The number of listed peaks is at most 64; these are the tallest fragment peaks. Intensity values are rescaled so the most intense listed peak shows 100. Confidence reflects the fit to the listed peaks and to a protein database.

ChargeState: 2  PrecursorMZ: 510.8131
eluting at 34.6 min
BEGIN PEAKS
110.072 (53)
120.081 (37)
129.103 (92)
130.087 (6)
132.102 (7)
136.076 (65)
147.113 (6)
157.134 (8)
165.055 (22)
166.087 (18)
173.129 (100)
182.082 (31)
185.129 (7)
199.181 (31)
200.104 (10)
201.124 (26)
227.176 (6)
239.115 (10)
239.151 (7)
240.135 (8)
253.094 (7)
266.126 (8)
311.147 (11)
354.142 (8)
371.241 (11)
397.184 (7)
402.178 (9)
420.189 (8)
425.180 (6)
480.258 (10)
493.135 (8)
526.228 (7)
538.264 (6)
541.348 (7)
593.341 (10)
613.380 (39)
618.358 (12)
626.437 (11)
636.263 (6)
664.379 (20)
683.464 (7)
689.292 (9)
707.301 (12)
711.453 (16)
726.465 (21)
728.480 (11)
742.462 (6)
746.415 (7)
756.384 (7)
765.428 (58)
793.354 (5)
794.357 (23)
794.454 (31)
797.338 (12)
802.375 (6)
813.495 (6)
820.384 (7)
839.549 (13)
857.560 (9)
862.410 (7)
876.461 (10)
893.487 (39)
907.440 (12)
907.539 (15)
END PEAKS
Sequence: LIARSLGKY (confident)
Formula: C47H81N13O12
Monoisotopic mass: 1019.6128 Da
Mass error: -1.1 ppm
Explained intensity: 19%
Cleavages seen: 5 of 8
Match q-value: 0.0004
Precursor neutral mass: 1019.612 Da
Annotation: {"y1": 182.082, "y7": 794.454, "y8": 907.539, "b2": 227.176, "b5": 541.348, "b7": 711.453, "b8": 839.549, "a2": 199.181, "immonium Y": 136.076}
Probably co-isolated: SIIATDHTY (2+, m/z 510.75): b2 201.124, y3 420.189, y5 636.263, y6 707.301, y7 820.384

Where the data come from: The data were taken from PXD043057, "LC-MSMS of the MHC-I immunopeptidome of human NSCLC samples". Taxon: Homo sapiens. Conditions of this sample: material: lung tumor tissue; clinical group: non-small cell lung carcinoma; extract: MHC class I immunoprecipitation (W6/32), eluted peptides. Data were acquired on peptides that had not been treated with a protease. Which instrument? orbitrap.